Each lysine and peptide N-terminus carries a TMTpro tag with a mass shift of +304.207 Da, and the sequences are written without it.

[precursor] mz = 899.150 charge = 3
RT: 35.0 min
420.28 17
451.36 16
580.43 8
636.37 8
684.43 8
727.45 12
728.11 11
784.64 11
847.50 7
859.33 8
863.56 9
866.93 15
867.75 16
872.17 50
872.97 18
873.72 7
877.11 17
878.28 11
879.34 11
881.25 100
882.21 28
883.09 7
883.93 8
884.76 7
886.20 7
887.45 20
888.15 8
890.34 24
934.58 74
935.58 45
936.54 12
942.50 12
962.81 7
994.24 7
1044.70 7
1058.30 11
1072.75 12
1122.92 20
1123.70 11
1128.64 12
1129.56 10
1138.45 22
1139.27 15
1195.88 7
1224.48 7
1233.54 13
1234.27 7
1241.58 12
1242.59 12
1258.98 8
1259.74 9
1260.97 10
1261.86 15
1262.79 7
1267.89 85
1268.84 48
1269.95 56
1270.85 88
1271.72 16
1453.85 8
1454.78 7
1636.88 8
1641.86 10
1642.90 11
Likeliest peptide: DMGYGNWISKPQ[Deamidated]EEK - 0.75; or DMGYGNWISKPQEEK as its M+1 isotope - 0.20
Species: Homo sapiens | Observed mass: 2694.428 Da
Marked peaks under the best match: 420.28 (b1) | 451.36 (y1) | 580.43 (y2) | 684.43 (y6(2+)) | 728.11 (y7(2+)) | 784.64 (y8(2+)) | 872.17 (b10-18(2+)) | 881.25 (b10(2+)) | 934.58 (y10(2+)) | 935.58 (y5) | 936.54 (y5 13C) | 942.50 (b6) | 994.24 (b12(2+)) | 1044.70 (y12(2+)) | 1122.92 (b14(2+)) | 1128.64 (b7) | 1129.56 (b7 13C) | 1138.45 (y14(2+)) | 1241.58 (b8) | 1242.59 (b8 13C)

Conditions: Sample organism: Homo sapiens. The proteins were cleaved with trypsin. Spectra were recorded on Orbitrap Fusion Lumos using CID fragmentation. Fragments were measured at unit resolution, so match them within 0.5 m/z.